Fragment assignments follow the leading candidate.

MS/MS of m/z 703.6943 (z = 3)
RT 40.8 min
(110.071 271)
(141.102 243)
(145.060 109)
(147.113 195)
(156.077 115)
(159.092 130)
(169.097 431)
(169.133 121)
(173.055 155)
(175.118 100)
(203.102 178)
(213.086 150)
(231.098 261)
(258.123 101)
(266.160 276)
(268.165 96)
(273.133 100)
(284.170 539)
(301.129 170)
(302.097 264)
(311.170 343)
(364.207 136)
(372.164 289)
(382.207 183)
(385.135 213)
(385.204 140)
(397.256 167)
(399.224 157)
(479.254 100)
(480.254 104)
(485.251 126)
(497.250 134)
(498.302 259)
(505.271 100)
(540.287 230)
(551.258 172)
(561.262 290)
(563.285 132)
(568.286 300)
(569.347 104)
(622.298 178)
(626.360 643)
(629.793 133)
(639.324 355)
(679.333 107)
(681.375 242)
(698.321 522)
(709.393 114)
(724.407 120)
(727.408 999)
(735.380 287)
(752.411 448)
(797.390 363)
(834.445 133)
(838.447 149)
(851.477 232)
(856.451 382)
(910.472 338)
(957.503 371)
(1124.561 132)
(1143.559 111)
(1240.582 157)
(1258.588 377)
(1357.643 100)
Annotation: y1 147.113, y2 284.170, y3 397.256, y4 498.302, y6 626.360, y7 727.408, y7^2 364.207, y8 856.451, y9 957.503, y9^2 479.254, y11 1143.559, y12 1258.588, y12^2 629.793, y13 1357.643, y13^2 679.333, b2 169.097, b3 268.165, b4 382.207, b5 568.286, b6 639.324, b7 752.411, b8 851.477, y2-H2O 266.160, y7-H2O 709.393, y8-H2O 838.447, y11-H2O^2 563.285, y12-H2O 1240.582, b5-NH3 551.258, b6-NH3 622.298, b7-NH3 735.380, b8-NH3 834.445, a2 141.102, a5 540.287, a7 724.407, int. N(deam)G-CO 145.060, int. N(deam)G 173.055, int. ET-CO 203.102, int. ET-H2O 213.086, int. ET 231.098, int. WA 258.123, int. NW-CO 273.133, int. NW 301.129, int. N(deam)GE 302.097, int. PVN 311.170, int. NWA 372.164, int. ALVN(deam) 399.224, int. NWAL 485.251, int. PVNW 497.250, int. PVNWAL 681.375, imm(H) 110.071, imm(W) 159.092
First choice: APVNWALVN(deam)GETETGATLHK - 0.99
PTMs: deamidation on N9
Matched intensity: 82%
Bond coverage: 16 of 19
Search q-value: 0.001
Measured neutral mass: 2108.061 Da

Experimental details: The enzyme used for digestion was trypsin. Instrument: Q Exactive; fragmentation: HCD.